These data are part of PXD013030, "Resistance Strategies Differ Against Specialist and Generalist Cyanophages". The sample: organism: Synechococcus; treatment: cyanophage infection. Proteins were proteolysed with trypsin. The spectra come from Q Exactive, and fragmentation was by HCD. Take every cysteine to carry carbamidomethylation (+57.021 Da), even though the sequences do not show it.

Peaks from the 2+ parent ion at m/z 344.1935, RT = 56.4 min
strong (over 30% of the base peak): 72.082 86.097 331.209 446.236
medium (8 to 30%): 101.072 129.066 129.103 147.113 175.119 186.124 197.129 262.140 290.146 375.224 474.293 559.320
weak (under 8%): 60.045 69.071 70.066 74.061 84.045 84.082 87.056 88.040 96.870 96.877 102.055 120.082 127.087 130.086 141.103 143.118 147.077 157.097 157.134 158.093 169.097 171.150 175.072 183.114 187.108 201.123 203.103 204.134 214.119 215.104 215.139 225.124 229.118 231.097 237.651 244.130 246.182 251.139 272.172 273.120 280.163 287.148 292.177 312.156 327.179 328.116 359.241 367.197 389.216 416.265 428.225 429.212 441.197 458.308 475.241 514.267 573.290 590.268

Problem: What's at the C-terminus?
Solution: Arginine [R].

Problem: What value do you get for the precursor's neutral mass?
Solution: 686.372 Da = 2 × (m/z − 1.00728).

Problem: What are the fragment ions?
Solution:
y1 +R: 175.119
y3 +GV: 331.209
y4 +D: 446.236
y5 +I: 559.320
y5²⁺: 280.163
b2 +GA: 129.066
y1-NH3: 158.093
y4-H2O: 428.225
y4-NH3: 429.212
a2: 101.072
internal GV-CO: 129.103
internal GV: 157.097
internal ID-CO: 201.123
internal ID: 229.118
immonium V: 72.082
immonium L/I: 86.097
immonium D: 88.040

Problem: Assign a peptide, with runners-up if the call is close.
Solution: GAIDGVR - 0.85

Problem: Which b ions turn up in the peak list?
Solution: b2.

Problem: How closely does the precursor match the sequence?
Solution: Calc. m/z 344.1928, error +1.9 ppm.